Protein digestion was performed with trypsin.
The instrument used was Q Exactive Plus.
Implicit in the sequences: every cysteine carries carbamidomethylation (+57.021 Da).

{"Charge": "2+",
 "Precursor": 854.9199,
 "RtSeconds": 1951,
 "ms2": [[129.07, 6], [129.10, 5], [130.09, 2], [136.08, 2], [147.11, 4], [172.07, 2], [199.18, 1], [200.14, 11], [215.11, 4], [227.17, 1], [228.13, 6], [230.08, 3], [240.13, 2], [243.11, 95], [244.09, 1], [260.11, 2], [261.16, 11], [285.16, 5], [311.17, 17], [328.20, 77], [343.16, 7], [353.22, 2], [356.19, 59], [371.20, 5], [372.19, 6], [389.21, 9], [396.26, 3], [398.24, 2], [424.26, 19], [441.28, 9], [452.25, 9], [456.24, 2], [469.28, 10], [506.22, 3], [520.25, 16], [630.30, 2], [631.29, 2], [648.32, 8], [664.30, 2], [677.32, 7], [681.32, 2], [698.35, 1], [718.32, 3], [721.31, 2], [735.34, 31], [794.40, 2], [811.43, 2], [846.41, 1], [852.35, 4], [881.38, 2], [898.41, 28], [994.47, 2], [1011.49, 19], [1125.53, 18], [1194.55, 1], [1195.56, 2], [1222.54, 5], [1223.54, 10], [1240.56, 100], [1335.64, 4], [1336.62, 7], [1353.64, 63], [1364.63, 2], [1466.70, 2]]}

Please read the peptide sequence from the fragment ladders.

Neutral precursor mass: 1707.825 Da, from m/z 854.9199 at charge 2+.

Starting from water plus a proton (19.018), the y series reads from the C-terminus:
y1 147.11: +128.09 = K
y2 261.16: +114.05 = N
y3 389.21: +128.05 = Q
y4 520.25: +131.04 = M
y5 648.32: +128.07 = Q
y6 735.34: +87.02 = S
y7 898.41: +163.07 = Y
y8 1011.49: +113.08 = L/I
y9 1125.53: +114.04 = N
y10 1240.56: +115.03 = possibly D
y11 1353.64: +113.08 = L/I
Whole peptide (MH+) minus the last y ion: 355.19 = a gap, left open

b ions read from the N-terminal end; the starting point is a proton (1.007):
b ion 129.07: +128.06 = a gap that could be Q, or A + G
b ion 243.11: +114.04 = N
b ion 356.19: +113.08 = L/I
b ion 469.28: +113.09 = L/I
b ion 698.35: +229.07 = a gap that could be D + N
b ion 811.43: +113.08 = L/I

Together the steps give [gap 128.06]NLL[gap 115.03]NLYSQMQNK, with each open stretch written as its mass. Any L could be I.

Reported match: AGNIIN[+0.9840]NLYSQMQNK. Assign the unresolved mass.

AG accounts for the 128.06 gap (calc. 128.059).
N[+0.9840] accounts for the 115.03 gap (calc. 115.027).
Total: 1707.825 Da calculated, 1707.825 Da from the precursor.

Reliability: very strong, 98%
Annotated peaks: b2 at 129.07, y1-H2O at 129.10, y1-NH3 at 130.09, imm Y at 136.08, y1 at 147.11, int. GN at 172.07, int. II-CO at 199.18, int. NI-CO at 200.14, a3 at 215.11, int. II at 227.17, int. NI at 228.13, int. N[+0.9840]N at 230.08, b3 at 243.11, int. QM at 260.11, y2 at 261.16, int. GNI at 285.16, a4 at 328.20, int. IN[+0.9840]N at 343.16, b4 at 356.19, y3-H2O at 371.20, y3-NH3 at 372.19, y3 at 389.21, int. GNII at 398.24, a5 at 441.28, b5-NH3 at 452.25, int. NIIN[+0.9840] at 456.24, b5 at 469.28, int. N[+0.9840]NLY at 506.22, y4 at 520.25, y5-NH3 at 631.29, y5 at 648.32, y11++ at 677.32, b7-NH3 at 681.32, b7 at 698.35, y6-NH3 at 718.32, y6 at 735.34, b8-NH3 at 794.40, b8 at 811.43, p-NH3++ at 846.41, y7-NH3 at 881.38, y7 at 898.41, y8-NH3 at 994.47, y8 at 1011.49, y9 at 1125.53, y10-H2O at 1222.54, y10-NH3 at 1223.54, y10 at 1240.56, y11-H2O at 1335.64, y11-NH3 at 1336.62, y11 at 1353.64